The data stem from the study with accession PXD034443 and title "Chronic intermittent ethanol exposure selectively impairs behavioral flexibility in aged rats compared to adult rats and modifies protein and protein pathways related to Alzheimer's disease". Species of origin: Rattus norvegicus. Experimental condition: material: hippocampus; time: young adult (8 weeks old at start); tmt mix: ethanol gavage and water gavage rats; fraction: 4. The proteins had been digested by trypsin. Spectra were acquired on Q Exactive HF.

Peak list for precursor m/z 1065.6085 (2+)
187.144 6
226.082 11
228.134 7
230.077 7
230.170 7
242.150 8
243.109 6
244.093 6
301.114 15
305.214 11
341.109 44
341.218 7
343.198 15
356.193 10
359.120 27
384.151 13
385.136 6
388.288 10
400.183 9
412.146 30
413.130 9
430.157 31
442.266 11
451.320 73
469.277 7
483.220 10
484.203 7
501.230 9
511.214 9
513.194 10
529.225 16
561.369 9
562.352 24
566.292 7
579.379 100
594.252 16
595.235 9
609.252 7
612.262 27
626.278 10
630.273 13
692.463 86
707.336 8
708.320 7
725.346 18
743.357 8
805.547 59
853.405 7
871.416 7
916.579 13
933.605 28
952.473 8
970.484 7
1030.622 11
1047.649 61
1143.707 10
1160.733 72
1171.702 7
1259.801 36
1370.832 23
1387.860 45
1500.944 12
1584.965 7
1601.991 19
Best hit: ENDAVTIQVLNQLIQK[TMTpro] - 0.99
PTMs: a TMTpro tag on K16
Chemical formula: C87[13C]7H161N23[15N]2O30
Mass error: +0.4 ppm
Intensity explained: 89%
Order not fixed by the main ion series: E1-N2
Fragment annotation: 451.320 (y(1)); 579.379 (y(2)); 692.463 (y(3)); 805.547 (y(4)); 933.605 (y(5)); 1047.649 (y(6)); 1160.733 (y(7)); 1259.801 (y(8)); 1387.860 (y(9)); 1500.944 (y(10)); 1601.991 (y(11)); 244.093 (b(2)); 359.120 (b(3)); 430.157 (b(4)); 529.225 (b(5)); 630.273 (b(6)); 743.357 (b(7)); 871.416 (b(8)); 970.484 (b(9)); 561.369 (y(2)-H2O); 562.352 (y(2)-NH3); 916.579 (y(5)-NH3); 1030.622 (y(6)-NH3); 1143.707 (y(7)-NH3); 1370.832 (y(9)-NH3); 1584.965 (y(11)-NH3); 226.082 (b(2)-H2O); 341.109 (b(3)-H2O); 412.146 (b(4)-H2O); 413.130 (b(4)-NH3); 511.214 (b(5)-H2O); 612.262 (b(6)-H2O); 725.346 (b(7)-H2O); 853.405 (b(8)-H2O); 952.473 (b(9)-H2O); 501.230 (a(5)); 228.134 (internal QV); 230.077 (internal ND); 242.150 (internal IQ); 243.109 (internal NQ); 301.114 (internal NDA); 341.218 (internal IQV); 343.198 (internal TIQ); 356.193 (internal LNQ); 400.183 (internal NDAV); 442.266 (internal VTIQ); 469.277 (internal LNQL); 305.214 (tag ion)